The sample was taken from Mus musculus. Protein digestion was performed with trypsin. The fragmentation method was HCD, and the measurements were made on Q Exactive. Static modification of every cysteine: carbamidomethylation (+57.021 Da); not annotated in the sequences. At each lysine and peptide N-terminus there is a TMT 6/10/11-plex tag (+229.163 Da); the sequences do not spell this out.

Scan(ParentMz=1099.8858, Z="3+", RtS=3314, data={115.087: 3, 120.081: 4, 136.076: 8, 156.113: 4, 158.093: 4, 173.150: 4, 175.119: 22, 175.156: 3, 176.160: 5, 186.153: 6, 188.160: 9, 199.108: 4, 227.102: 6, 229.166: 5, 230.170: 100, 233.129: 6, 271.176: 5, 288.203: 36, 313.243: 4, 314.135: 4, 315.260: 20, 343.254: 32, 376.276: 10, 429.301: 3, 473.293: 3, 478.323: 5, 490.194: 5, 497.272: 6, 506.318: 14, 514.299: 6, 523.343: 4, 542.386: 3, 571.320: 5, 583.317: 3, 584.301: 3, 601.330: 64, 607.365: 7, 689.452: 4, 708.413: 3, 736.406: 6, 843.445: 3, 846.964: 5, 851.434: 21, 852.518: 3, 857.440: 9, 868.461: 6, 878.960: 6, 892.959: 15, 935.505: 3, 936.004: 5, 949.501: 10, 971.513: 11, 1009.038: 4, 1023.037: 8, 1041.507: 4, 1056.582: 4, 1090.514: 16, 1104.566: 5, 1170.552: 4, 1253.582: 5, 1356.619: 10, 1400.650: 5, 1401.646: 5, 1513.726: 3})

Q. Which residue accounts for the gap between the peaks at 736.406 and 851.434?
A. Peak-to-peak difference 115.028; matches aspartate (D), residue mass 115.027.

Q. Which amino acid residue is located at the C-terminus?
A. The residue is arginine (R).

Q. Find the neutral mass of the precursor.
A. That works out to 3296.636 Da: (m/z − 1.00728) × 3.

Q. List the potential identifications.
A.
* LYTEDW(kyn)EADKALFYPYNDSPELR	90%

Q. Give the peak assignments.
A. 175.119 is y1, 288.203 is y2, 514.299 is y4, 601.330 is y5, 1090.514 is y9, 1253.582 is y10, 1400.650 is y11, 1513.726 is y12, 971.513 is y14^2, 343.254 is b1, 506.318 is b2, 607.365 is b3, 736.406 is b4, 851.434 is b5, 1041.507 is b6, 1170.552 is b7, 1356.619 is b9, 857.440 is b10^2, 892.959 is b11^2, 949.501 is b12^2, 1023.037 is b13^2, 1104.566 is b14^2, 158.093 is y1-17, 271.176 is y2-17, 497.272 is y4-17, 583.317 is y5-18, 584.301 is y5-17, 315.260 is a1, 478.323 is a2, 708.413 is a4, 199.108 is PE-28 internal, 227.102 is PE internal, 314.135 is SPE internal, 429.301 is KA internal, 473.293 is DK internal, 490.194 is PYND internal, 542.386 is KAL internal, 689.452 is KALF internal, 120.081 is F immonium, 136.076 is Y immonium, 230.170 is cleaved tag, 1401.646 is y11 isotope

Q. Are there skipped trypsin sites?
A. 1 missed, following K10.

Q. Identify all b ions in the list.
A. b1, b2, b3, b4, b5, b6, b7, b9, b10, b11, b12, b13 and b14.